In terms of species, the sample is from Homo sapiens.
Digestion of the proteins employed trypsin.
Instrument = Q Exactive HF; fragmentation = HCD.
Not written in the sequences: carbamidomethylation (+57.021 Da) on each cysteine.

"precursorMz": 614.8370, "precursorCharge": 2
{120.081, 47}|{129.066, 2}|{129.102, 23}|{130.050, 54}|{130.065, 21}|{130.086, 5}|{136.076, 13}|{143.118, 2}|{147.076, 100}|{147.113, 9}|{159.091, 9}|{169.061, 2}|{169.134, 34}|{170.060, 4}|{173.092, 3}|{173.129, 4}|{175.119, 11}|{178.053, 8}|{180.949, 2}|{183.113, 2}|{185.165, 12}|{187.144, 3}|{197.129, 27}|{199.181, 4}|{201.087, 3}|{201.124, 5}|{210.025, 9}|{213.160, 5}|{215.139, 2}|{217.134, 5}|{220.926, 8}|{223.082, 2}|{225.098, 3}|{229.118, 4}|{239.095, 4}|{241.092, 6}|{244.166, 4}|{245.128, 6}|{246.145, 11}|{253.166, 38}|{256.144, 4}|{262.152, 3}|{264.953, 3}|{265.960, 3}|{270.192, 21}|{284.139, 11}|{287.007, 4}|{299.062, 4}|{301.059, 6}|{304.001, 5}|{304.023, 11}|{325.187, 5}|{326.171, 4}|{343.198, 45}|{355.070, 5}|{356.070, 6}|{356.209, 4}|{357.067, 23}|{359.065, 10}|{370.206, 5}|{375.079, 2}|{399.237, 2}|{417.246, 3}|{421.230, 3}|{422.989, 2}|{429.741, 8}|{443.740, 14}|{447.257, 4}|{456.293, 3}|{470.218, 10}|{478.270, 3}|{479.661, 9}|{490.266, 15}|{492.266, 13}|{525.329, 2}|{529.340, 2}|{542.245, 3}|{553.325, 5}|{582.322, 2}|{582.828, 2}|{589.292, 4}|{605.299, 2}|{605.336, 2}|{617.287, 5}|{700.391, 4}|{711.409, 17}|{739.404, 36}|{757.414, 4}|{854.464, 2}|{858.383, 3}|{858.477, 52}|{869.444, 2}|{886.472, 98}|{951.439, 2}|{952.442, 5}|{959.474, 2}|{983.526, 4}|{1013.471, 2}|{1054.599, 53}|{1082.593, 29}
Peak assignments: 147.076 is y_1, 246.145 is y_2, 343.198 is y_3, 490.266 is y_4, 959.474 is y_7, 270.192 is b_2, 553.325 is b_4, 739.404 is b_5, 370.206 is b_5++, 886.472 is b_6, 443.740 is b_6++, 983.526 is b_7, 492.266 is b_7++, 1082.593 is b_8, 129.066 is y_1-H2O, 130.050 is y_1-NH3, 229.118 is y_2-NH3, 325.187 is y_3-H2O, 326.171 is y_3-NH3, 253.166 is b_2-NH3, 869.444 is b_6-NH3, 525.329 is a_4, 711.409 is a_5, 858.477 is a_6, 1054.599 is a_8, 169.134 is int. PV-CO, 197.129 is int. PV, 217.134 is int. FP-CO, 245.128 is int. FP, 256.144 is int. PW-CO, 284.139 is int. PW, 470.218 is int. PWW, 617.287 is int. PWWF, 120.081 is immonium F, 159.091 is immonium W
Call: IRPWWFPVQ (0.99)
Formula: C63H85N15O11 | Calculated monoisotopic mass: 1227.6553 Da | Mass error: +3.4 ppm | Share of listed intensity explained: 70% | Bonds covered: 6 of 8 | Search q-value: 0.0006 | Protein match: Oocyte-expressed protein homolog (OOEP, A6NGQ2) | Protein's organism: Homo sapiens | Observed mass: 1227.659 Da | Termini: one end was not made by the enzyme | Residues whose order the peaks leave open: I1-R2, P3-W4